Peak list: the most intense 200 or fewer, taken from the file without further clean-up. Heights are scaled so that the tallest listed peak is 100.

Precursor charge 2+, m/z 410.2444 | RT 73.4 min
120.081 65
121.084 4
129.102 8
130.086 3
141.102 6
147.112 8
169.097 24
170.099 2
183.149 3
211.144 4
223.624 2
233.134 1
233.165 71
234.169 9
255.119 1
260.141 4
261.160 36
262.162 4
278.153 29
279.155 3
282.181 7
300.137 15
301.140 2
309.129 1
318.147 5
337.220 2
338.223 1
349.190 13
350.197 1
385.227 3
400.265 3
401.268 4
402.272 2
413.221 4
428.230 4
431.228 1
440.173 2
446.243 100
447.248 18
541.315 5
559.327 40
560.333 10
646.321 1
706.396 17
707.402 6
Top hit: LFIPAMK (high, 99%)
Mods: none
Formula: C40H66N8O8S
Calculated mass: 818.4724 Da
Precursor mass error: +2.2 ppm
Bond coverage: 6 of 6
Measured neutral mass: 818.474 Da
Peptide ends: one end was not made by the enzyme
Order not fixed by the main ion series: none
Fragment annotation:
immonium F: 120.081
immonium F M+1: 121.084
y(1)-H2O: 129.102
y(1)-NH3: 130.086
internal PA-CO: 141.102
y(1): 147.112
internal PA: 169.097
internal PA M+1: 170.099
internal IP-CO: 183.149
internal IP: 211.144
y(4)^2+: 223.624
a(2): 233.165
a(2) M+1: 234.169
y(2)-H2O: 260.141
b(2): 261.160
b(2) M+1: 262.162
y(2): 278.153
y(2) M+1: 279.155
internal IPA: 282.181
internal PAM: 300.137
internal PAM M+1: 301.140
y(3): 349.190
y(3) M+1: 350.197
internal IPAM: 413.221
y(4)-H2O: 428.230
y(4): 446.243
y(4) M+1: 447.248
y(5): 559.327
y(5) M+1: 560.333
y(6): 706.396
y(6) M+1: 707.402

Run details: The sample comes from Homo sapiens. The digestion used trypsin. Fragment spectra were generated by HCD and measured on LTQ Orbitrap Elite.